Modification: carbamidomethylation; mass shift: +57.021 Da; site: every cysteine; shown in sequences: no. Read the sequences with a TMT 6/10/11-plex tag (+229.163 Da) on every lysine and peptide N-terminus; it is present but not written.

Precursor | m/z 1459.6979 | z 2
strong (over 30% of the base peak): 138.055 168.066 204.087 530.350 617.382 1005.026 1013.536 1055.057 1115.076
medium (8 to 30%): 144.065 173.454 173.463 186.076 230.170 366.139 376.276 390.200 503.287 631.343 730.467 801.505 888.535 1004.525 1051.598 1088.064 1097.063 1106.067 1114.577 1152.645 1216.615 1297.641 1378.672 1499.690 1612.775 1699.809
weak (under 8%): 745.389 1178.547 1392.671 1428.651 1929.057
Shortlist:
  CLQN(+892.32)ETYSALSPGK (0.90)
Modifications: an N-glycan of composition HexNAc2Hex3 on N4
Elemental formula: C116[13C]8H202N22[15N]2O53S
Calculated monoisotopic mass: 2917.3779 Da
Error: +1.2 ppm
Matched intensity: 73%
Bond coverage: 12 of 13
From protein: Acrosin-binding protein (ACRBP, Q8NEB7)
Protein positions: 509-522
Fragment ions: y1+ at 376.276; y3+ at 530.350; y4+ at 617.382; y5+ at 730.467; y6+ at 801.505; y7+ at 888.535; y8+ at 1051.598; y9+ at 1152.645; b1+ at 390.200; b2+ at 503.287; b3+ at 631.343; b4+ at 745.389; b10-NH3+ at 1392.671; HexNAc fragment oxonium at 138.055; HexNAc fragment oxonium at 144.065; HexNAc-2H2O oxonium at 168.066; HexNAc-H2O oxonium at 186.076; HexNAc oxonium at 204.087; HexHexNAc oxonium at 366.139; Y0++ at 1013.536; Y1++ at 1115.076; Y2++ at 1216.615; Y3++ at 1297.641; Y4++ at 1378.672; tag ion at 230.170

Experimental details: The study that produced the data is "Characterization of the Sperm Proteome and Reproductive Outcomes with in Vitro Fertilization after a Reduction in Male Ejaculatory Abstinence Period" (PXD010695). Sample species: Homo sapiens. Recorded for this sample: material: sperm from semen; clinical group: normal. Digestion: trypsin. Measured on Orbitrap Fusion (HCD).